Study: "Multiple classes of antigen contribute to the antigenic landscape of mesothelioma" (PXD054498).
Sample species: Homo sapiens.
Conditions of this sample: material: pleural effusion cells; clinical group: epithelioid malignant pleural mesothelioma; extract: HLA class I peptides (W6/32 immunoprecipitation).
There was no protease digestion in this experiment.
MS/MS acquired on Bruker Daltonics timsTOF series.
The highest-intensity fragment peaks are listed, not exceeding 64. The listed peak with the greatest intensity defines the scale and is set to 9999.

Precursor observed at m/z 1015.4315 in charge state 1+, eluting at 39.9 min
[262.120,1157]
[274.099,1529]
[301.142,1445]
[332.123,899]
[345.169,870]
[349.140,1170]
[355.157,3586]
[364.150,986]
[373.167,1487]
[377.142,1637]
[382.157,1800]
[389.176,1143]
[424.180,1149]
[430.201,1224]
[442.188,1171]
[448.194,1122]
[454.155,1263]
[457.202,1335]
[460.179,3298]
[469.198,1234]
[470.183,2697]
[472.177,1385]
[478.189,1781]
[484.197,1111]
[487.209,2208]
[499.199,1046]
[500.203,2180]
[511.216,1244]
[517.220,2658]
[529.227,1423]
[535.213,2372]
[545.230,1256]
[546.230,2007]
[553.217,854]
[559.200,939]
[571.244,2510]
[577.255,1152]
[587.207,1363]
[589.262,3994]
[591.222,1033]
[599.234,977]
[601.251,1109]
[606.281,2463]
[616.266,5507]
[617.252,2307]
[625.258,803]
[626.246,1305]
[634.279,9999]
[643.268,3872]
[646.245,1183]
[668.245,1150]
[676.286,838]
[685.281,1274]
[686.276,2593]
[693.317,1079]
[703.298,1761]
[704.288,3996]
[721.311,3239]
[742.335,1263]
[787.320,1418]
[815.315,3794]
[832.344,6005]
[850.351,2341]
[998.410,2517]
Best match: DASVNFSEF
Confidence: very strong
Close rivals: none in contention
Mods: none | Formula: C45H62N10O17 | Theoretical neutral mass: 1014.4294 Da | Precursor error: -5.1 ppm | Cleavages seen: 6 of 8 | Neutral mass: 1014.424 Da | Order not shown by the fragments: D1-S3
Annotation: NF internal (262.12) | b3 (274.10) | a4 (345.17) | b4-H2O (355.16) | y3-H2O (364.15) | b4 (373.17) | y3 (382.16) | b5-H2O (469.20) | b5-NH3 (470.18) | NFSE internal (478.19) | b5 (487.21) | y4-H2O (511.22) | y4 (529.23) | a6 (606.28) | b6-H2O (616.27) | b6-NH3 (617.25) | y5-H2O (625.26) | y5-NH3 (626.25) | b6 (634.28) | y5 (643.27) | a7 (693.32) | b7-H2O (703.30) | b7-NH3 (704.29) | b7 (721.31) | y6 (742.34) | b8-H2O (832.34) | b8 (850.35) | p-NH3 (998.41)